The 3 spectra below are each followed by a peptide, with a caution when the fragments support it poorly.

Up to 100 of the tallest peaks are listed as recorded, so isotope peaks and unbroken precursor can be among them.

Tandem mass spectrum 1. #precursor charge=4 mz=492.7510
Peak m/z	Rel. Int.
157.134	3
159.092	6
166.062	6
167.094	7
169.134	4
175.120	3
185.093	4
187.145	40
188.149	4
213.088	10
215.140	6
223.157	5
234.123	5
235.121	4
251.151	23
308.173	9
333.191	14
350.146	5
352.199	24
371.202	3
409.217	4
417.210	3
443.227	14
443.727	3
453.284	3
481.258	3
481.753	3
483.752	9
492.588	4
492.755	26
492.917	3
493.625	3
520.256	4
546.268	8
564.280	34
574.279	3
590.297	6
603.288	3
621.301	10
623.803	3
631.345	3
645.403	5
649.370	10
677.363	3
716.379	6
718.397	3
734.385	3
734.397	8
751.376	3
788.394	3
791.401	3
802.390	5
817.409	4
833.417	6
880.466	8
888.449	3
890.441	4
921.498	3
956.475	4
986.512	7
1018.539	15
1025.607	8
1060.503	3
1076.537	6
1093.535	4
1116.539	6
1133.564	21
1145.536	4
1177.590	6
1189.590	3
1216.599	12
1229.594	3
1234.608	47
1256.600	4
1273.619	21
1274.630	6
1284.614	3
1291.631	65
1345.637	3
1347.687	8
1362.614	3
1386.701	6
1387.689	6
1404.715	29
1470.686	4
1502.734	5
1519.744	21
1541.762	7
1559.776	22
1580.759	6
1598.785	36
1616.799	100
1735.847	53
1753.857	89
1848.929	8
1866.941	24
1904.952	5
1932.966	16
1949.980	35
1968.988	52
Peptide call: unidentified

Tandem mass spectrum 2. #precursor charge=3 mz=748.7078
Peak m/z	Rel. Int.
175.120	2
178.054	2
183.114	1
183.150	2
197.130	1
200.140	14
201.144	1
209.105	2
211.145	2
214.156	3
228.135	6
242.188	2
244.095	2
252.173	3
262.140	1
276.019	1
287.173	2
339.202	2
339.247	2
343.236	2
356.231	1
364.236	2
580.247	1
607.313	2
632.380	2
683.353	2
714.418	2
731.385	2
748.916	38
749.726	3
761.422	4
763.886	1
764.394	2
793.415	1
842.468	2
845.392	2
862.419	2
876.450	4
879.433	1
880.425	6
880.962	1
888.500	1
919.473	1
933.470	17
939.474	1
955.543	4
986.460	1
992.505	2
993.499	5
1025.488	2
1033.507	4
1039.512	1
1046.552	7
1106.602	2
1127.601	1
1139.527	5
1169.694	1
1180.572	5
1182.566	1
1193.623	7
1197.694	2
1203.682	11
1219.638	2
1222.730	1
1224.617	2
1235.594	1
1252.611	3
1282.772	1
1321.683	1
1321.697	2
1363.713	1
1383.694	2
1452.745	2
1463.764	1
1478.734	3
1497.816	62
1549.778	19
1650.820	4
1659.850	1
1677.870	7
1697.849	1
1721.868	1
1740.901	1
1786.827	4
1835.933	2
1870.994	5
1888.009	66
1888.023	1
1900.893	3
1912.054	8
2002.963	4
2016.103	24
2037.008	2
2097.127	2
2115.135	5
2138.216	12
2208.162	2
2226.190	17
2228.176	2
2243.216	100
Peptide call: [Carbamidomethyl]-HAAENPGKYNILGTNTIMDK
Conf.: outside chance, 15%
Alternatives: HAAE[Carbamidomethyl]NPGKYNILGTNTIMDK [outside chance, 10%]; HAAENPGK[Carbamidomethyl]YNILGTNTIMDK [outside chance, 5%]
Peak annotations, taking the likeliest candidate:
1139.527 → b10
1252.611 → b11
1224.617 → a11
862.419 → b8
683.353 → b12++
992.505 → y9
607.313 → y5
845.392 → b8-NH3
1025.488 → b9
1219.638 → y11
580.247 → b5
879.433 → y8
262.140 → y2
880.962 → y16-H2O++
1235.594 → b11-NH3

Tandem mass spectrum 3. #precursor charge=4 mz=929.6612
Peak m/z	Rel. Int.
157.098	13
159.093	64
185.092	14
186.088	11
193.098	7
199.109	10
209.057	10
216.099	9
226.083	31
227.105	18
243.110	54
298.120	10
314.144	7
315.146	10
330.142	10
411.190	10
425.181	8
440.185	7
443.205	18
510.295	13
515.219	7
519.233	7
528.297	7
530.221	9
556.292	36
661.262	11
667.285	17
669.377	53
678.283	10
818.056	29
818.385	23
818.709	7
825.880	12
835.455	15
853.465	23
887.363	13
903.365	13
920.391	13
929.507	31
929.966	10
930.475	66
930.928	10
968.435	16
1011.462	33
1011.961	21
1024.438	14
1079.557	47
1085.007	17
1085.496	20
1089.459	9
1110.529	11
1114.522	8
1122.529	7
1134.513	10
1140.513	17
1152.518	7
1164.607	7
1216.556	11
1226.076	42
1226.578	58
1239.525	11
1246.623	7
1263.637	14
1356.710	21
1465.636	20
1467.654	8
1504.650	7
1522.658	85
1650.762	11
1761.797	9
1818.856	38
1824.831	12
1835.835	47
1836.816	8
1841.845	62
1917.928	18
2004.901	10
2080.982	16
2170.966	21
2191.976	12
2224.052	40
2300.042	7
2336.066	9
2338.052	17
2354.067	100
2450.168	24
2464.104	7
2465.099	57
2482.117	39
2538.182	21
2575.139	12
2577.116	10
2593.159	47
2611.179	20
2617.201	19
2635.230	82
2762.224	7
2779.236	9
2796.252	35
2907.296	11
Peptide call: NQSQGYNQWQQGQFWGQKPWSQH[Carbamidomethyl]YHQGYY
Conf.: uncertain, 50%
Alternatives: NQSQGYNQWQQGQFWGQKPWSQHYH[Carbamidomethyl]QGYY [outside chance, 15%]
Peak annotations, taking the likeliest candidate:
2354.067 → y18
1522.658 → y11
159.093 → Imm-W
2465.099 → y19-NH3
243.110 → b2
2593.159 → y20-NH3
1835.835 → y14
2482.117 → y19
2796.252 → y21
1011.462 → y15++
226.083 → b2-NH3
1011.961 → y15++ isotope
443.205 → int(QWQ)
667.285 → y5
1085.007 → y16++
1140.513 → y17-NH3++
1024.438 → y7
920.391 → b8
903.365 → b8-NH3
825.880 → y12++
1239.525 → y9
186.088 → int(QG)
661.262 → b6-NH3
2907.296 → y22-NH3
1650.762 → y12
2004.901 → y15-NH3
315.146 → int(QW)
330.142 → b3
678.283 → b6
2336.066 → y18-H2O
1089.459 → b9-NH3
530.221 → y4
216.099 → int(QS)
1761.797 → y13-NH3
2779.236 → y21-NH3
2464.104 → y19-H2O
1504.650 → y11-H2O
515.219 → b5
440.185 → b4-H2O

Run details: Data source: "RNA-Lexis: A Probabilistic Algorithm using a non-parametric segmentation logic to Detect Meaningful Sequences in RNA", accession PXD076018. In terms of species, the sample is from Homo sapiens. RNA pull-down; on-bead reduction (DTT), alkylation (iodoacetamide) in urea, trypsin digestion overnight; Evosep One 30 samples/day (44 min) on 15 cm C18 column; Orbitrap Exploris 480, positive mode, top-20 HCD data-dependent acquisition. The proteins were cleaved with trypsin. MS instrument: Orbitrap Exploris 480. Multiply charged fragments may be listed at their singly charged m/z, since the data were charge-deconvoluted.